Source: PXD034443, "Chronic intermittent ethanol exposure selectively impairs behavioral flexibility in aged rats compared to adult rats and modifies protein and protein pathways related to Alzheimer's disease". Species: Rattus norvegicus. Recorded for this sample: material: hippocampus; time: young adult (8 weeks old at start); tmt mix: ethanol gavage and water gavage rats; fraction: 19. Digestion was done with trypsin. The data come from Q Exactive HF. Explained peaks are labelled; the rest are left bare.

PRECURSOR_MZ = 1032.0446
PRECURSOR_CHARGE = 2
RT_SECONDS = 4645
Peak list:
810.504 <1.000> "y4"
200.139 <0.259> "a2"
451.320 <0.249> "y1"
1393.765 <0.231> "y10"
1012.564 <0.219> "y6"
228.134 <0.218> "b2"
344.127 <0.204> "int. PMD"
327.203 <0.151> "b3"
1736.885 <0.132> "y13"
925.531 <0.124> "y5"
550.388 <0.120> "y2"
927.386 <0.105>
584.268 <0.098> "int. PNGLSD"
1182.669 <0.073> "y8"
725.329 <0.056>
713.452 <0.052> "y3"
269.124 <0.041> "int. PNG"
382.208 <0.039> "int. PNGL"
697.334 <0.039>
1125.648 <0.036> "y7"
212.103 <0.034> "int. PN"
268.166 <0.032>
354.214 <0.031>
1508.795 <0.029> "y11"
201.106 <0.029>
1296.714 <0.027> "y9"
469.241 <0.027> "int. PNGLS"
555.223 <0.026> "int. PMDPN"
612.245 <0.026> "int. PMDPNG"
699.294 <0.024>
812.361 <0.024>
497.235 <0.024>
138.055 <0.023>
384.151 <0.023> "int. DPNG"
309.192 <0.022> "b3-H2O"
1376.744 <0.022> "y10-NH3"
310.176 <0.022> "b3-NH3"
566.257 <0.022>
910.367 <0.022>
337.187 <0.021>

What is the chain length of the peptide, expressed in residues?
The peptide is 16 residues long.

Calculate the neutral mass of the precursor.
The expression (m/z − 1.00728) × 2 evaluates to 2062.075 Da.

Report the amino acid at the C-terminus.
Lysine (K)

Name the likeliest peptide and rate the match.
NLVPMDPNGLSDPYVK(+304.21)
Posterior probability: 99%